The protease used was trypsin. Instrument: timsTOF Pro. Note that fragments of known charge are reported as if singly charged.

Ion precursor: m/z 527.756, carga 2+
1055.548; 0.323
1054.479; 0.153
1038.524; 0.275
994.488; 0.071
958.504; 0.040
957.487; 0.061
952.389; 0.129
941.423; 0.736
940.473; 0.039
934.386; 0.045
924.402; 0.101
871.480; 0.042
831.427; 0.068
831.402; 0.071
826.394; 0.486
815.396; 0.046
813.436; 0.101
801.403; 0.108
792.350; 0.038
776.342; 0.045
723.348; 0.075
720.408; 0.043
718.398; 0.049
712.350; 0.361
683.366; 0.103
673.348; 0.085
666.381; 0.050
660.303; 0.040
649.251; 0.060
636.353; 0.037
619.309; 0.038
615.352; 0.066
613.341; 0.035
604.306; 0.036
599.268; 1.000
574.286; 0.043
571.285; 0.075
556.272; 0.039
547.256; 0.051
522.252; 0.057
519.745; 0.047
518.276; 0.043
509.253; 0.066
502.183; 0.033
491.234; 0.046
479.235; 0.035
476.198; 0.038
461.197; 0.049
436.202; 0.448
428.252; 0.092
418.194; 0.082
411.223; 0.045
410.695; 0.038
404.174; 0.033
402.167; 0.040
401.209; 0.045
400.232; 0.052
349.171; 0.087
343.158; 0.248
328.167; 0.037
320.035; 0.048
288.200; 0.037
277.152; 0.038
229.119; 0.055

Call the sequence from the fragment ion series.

The precursor's neutral mass is 1053.497 Da, given m/z 527.756 and charge 2+.

We read the y series from the C-terminus, starting from water plus a proton (19.018):
y? 349.171: +330.153 = a stretch that the mass alone does not identify
y? 436.202: +87.031 = S
y? 599.268: +163.066 = Y
y? 712.350: +113.082 = L/I
y? 826.394: +114.044 = N
y? 941.423: +115.029 = D
What remains between the final y ion and the whole peptide (MH+)? 113.08 = L/I

Reading from the N-terminal end, the b series starts at a proton (1.007):
b2 229.119: +228.112 = a gap that could be D + L/I, or E + V, or M + P
b3 343.158: +114.039 = N
b5 619.309: +276.151 = a gap that could be L/I + Y

That gives LDNLYS<330.153>; these steps do not settle the rest. Each L may be isoleucine.

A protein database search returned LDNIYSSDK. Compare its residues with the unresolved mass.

SDK weighs 330.154, for the gap of 330.153.
The peptide's calculated mass is 1053.498 Da.

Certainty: confident
Peak annotations: 229.119 is b2, 277.152 is internal IY, 343.158 is b3, 349.171 is y3, 418.194 is y4-18, 436.202 is y4, 599.268 is y5, 619.309 is b5, 712.350 is y6, 776.342 is b7-17, 826.394 is y7, 924.402 is y8-17, 941.423 is y8